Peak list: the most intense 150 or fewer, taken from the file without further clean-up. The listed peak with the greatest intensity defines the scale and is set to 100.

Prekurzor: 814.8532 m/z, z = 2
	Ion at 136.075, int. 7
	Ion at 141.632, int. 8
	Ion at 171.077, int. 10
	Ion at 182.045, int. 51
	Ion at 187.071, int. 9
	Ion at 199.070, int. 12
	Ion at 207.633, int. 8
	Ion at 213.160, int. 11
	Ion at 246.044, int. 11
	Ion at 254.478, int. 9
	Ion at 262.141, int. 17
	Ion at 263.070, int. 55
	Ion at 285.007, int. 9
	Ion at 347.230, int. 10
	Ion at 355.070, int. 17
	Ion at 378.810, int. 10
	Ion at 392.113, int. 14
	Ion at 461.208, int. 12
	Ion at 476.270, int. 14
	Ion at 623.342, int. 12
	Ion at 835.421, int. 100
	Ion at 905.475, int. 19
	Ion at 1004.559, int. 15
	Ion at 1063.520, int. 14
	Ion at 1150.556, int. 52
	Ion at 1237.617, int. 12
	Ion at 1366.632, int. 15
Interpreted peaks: 199.070 b2-CH4SO; 262.141 y2; 263.070 b2; 392.113 b3; 476.270 y4; 623.342 y5; 835.421 y7; 1063.520 y9; 1150.556 y10; 1237.617 y11; 1366.632 y12
First choice: DM(+15.99)ESSDLPDFTIDK (0.99)
Monoisotopic mass: 1627.6923 Da | Error: -0.3 ppm | Cleavages seen: 8 of 13 | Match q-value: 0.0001 | Protein: N-acylneuraminate-9-phosphatase (LOC113498930, A0A7E5W3B7) | Position in protein: 216-229 | Species: Trichoplusia ni | Precursor neutral mass: 1627.692 Da | Order taken from the database: D1-M2, D6-L7, P8-D9, T11-I12, D13-K14

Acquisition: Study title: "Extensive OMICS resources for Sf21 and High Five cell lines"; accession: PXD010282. The study's record names Spodoptera frugiperda and Trichoplusia ni. Recorded for this sample: strain: High Five; material: cells; extract: tryptic peptides, high pH reversed-phase prefractionated; method: MaxQuant Andromeda peak list, HCD FTMS. Digestion protease: trypsin. Multiply charged fragments may be listed at their singly charged m/z, since the data were charge-deconvoluted.